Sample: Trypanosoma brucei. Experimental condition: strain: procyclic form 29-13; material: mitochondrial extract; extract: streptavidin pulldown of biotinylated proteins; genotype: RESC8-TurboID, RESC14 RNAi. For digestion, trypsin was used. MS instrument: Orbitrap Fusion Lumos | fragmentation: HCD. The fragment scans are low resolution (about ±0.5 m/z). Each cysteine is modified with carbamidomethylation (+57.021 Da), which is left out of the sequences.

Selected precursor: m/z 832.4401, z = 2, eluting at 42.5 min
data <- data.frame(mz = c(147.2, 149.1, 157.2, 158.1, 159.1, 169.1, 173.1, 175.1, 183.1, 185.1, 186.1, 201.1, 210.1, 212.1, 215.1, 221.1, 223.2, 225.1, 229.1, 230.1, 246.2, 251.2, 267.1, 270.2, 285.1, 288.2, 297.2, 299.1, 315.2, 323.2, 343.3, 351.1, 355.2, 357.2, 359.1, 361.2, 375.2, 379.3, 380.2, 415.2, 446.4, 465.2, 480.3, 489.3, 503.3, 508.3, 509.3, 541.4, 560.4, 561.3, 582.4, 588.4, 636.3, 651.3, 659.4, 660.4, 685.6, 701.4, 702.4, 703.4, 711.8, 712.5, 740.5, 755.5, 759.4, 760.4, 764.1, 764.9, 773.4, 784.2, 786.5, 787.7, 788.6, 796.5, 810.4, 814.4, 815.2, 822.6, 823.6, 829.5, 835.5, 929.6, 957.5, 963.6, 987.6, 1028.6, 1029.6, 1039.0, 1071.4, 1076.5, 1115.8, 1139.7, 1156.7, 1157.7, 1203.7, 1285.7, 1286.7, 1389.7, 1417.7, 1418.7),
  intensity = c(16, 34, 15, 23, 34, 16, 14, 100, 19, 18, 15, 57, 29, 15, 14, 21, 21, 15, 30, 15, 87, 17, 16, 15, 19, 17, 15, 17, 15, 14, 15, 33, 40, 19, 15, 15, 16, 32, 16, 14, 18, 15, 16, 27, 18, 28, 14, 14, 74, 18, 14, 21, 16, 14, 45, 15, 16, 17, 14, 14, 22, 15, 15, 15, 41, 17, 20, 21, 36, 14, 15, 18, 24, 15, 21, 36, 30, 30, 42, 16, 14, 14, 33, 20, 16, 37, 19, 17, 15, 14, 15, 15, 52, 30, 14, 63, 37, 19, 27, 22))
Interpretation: AGLHEQAQQIVQWR
Probability: 99%
Other candidates: none found
Calculated monoisotopic mass: 1662.8590 Da | Error: +4.0 ppm | Intensity explained: 30% | Backbone bonds with an ion: 9 of 13 | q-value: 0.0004 | Organism: Trypanosoma brucei | Observed mass: 1662.866 Da
Peaks accounted for: y1-H2O (157.2) | y1-NH3 (158.1) | imm. W (159.1) | y1 (175.1) | y2-H2O (343.3) | y2 or b4-H2O (361.2) | b4 (379.3) | a5 (480.3) | y3 (489.3) | b5 (508.3) | y4 (588.4) | b6 (636.3) | y5 (701.4) | prec-H2O^2+ (823.6) | y6 (829.5) | b8 (835.5) | y7 (957.5) | b9 (963.6) | y8 (1028.6) | y8 M+1 (1029.6) | b10 (1076.5) | y9 (1156.7) | y10 (1285.7) | y10 M+1 (1286.7)